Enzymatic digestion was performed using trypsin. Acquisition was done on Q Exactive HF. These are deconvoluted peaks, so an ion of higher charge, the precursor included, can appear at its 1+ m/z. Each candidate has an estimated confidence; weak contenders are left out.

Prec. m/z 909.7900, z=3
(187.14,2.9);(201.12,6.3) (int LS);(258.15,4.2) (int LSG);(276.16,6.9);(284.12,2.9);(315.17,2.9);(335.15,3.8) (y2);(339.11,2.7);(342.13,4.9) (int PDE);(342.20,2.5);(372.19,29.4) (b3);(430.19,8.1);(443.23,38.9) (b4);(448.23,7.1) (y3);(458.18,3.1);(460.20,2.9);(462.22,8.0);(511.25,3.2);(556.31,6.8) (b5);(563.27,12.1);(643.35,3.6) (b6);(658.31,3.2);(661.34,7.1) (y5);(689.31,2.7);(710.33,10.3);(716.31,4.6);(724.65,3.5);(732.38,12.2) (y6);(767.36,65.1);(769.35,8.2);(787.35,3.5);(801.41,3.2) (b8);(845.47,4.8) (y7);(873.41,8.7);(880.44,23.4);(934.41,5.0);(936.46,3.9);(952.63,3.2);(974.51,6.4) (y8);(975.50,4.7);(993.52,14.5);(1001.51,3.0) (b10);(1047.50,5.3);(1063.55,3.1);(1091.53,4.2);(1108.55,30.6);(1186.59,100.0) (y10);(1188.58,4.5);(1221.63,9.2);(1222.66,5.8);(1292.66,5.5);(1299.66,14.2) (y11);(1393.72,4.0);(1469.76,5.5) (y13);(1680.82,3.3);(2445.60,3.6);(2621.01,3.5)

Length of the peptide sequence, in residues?
The peptide has 25 residues.

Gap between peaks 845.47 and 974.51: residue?
The peaks are 129.04 apart, matching glutamate (E) with residue mass 129.04.

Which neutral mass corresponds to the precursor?
It is 2726.348 Da, since (m/z − 1.00728) × 3 gives that value.

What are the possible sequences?
(pyro)-QLFALSGTAEEQGILPDELANVIC(cam)R (0.99)

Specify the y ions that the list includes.
y2, y3, y5, y6, y7, y8, y10, y11 and y13.

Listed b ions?
b3, b4, b5, b6, b8 and b10.